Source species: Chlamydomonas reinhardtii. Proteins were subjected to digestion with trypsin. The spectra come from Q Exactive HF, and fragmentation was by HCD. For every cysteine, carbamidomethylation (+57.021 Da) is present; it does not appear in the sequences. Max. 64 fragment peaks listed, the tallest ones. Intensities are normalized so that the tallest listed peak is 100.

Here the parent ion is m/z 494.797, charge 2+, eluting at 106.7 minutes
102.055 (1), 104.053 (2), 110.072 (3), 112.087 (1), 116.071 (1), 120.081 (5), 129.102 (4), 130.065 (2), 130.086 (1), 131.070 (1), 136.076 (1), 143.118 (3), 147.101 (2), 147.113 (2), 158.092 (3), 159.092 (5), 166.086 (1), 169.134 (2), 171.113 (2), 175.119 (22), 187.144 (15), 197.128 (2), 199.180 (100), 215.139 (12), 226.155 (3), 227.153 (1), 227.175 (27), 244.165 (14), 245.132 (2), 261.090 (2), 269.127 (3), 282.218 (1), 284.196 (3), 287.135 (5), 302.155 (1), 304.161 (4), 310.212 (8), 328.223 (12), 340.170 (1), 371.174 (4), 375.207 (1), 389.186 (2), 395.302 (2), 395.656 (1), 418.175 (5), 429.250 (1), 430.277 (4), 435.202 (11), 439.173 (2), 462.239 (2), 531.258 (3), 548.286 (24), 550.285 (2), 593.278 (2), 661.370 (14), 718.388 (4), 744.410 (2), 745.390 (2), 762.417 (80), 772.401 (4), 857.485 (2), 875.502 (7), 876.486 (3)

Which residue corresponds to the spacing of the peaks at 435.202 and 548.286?
Gap: 113.084 | Match: leucine or isoleucine (L/I) | Residue mass: 113.084

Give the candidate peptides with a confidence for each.
LITLLMER (0.99)

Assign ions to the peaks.
175.119 → y(1)
304.161 → y(2)
435.202 → y(3)
548.286 → y(4)
661.370 → y(5)
762.417 → y(6)
875.502 → y(7)
227.175 → b(2)
328.223 → b(3)
158.092 → y(1)-NH3
287.135 → y(2)-NH3
418.175 → y(3)-NH3
531.258 → y(4)-NH3
744.410 → y(6)-H2O
745.390 → y(6)-NH3
857.485 → y(7)-H2O
429.250 → y(7)-H2O^2
310.212 → b(3)-H2O
199.180 → a(2)
187.144 → int. IT-CO
197.128 → int. IT-H2O
215.139 → int. IT
245.132 → int. LM
261.090 → int. ME
102.055 → Imm-E
104.053 → Imm-M
112.087 → Imm-R-NH3
Further peaks fit a co-eluting peptide: LLGIMSMPK, charge 2, m/z 495.28; its peaks: y(1) 147.113, y(2) 244.165, b(3) 284.196, y(3) 375.207, y(4) 462.239, y(5) 593.278